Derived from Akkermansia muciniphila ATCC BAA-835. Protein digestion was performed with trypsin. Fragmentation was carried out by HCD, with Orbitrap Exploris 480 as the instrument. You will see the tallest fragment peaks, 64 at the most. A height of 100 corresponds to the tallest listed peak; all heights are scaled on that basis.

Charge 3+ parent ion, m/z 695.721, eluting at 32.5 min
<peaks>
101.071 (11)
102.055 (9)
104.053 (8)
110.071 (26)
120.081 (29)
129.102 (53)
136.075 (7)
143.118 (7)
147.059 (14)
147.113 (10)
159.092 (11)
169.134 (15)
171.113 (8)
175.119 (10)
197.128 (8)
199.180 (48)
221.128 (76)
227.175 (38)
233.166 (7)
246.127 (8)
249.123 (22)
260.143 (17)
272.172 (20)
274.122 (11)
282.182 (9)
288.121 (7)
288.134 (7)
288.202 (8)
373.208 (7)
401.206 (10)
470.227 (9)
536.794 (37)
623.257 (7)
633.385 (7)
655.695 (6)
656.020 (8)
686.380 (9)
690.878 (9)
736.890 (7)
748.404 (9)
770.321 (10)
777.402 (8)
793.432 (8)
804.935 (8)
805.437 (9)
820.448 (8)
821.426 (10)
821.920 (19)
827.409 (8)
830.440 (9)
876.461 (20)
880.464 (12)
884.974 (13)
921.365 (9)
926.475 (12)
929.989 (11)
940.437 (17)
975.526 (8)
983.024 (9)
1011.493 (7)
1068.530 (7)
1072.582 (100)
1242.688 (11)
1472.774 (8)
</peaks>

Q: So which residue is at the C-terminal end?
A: Lysine (K).

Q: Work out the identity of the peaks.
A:
m/z 147.113: y1 +K
m/z 633.385: y5
m/z 748.404: y6 +D
m/z 876.461: y7 +Q
m/z 975.526: y8 +V
m/z 1072.582: y9 +P
m/z 536.794: y9^2+
m/z 1242.688: y11 +GI
m/z 686.380: y12^2+ +E
m/z 1472.774: y13 +T
m/z 736.890: y13^2+
m/z 793.432: y14^2+ +I
m/z 880.464: y15^2+ +C[Propionamide]
m/z 929.989: y16^2+ +V
m/z 227.175: b2 +LI
m/z 129.102: y1-H2O
m/z 199.180: a2
m/z 288.121: internal TEG
m/z 401.206: internal ITEG
m/z 101.071: imm(Q)
m/z 102.055: imm(E)
m/z 104.053: imm(M)

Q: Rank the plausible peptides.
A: LIVC[Propionamide]ITEGIPVQDMQKVK
Match confidence: probable

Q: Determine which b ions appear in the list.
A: b2.

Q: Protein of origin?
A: Succinate--CoA ligase [ADP-forming] subunit alpha (sucD, B2UMH4), residues 93 to 110.

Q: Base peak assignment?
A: Peak at m/z 1072.582, assigned y9: the last 9 residues (PVQDMQKVK), charge 1+.

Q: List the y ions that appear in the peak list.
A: y1, y5, y6, y7, y8, y9, y11, y12, y13, y14, y15 and y16.